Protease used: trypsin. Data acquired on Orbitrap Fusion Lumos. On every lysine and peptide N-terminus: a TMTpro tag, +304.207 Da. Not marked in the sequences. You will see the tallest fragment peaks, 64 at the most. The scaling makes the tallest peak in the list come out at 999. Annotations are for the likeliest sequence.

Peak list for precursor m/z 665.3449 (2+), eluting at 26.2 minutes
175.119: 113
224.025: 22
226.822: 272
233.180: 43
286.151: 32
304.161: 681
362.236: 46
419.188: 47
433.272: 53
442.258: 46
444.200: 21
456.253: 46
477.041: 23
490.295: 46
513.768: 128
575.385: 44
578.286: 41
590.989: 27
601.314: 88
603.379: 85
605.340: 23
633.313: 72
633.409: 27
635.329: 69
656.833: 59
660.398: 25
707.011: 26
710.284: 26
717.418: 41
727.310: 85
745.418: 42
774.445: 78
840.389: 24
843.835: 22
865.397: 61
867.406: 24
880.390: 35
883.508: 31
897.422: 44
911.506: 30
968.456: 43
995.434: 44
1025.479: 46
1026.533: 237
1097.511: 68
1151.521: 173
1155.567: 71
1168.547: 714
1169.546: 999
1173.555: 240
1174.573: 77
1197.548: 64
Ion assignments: [(175.119, "y1"), (304.161, "y2"), (419.188, "y3"), (727.310, "y7"), (840.389, "y8"), (897.422, "y9"), (968.456, "y10"), (362.236, "b1"), (433.272, "b2"), (490.295, "b3"), (603.379, "b4"), (660.398, "b5"), (717.418, "b6"), (774.445, "b7"), (911.506, "b8"), (456.253, "b8 2+"), (1026.533, "b9"), (513.768, "b9 2+"), (1155.567, "b10"), (578.286, "b10 2+"), (286.151, "y2-H2O"), (710.284, "y7-NH3"), (880.390, "y9-NH3"), (575.385, "a4"), (883.508, "a8"), (656.833, "precursor-NH3 2+")]
Suggested sequence: GAGLGGGHDER
Match confidence: very high
Alternative assignments: -
Formula: C48[13C]7H89N17[15N]2O19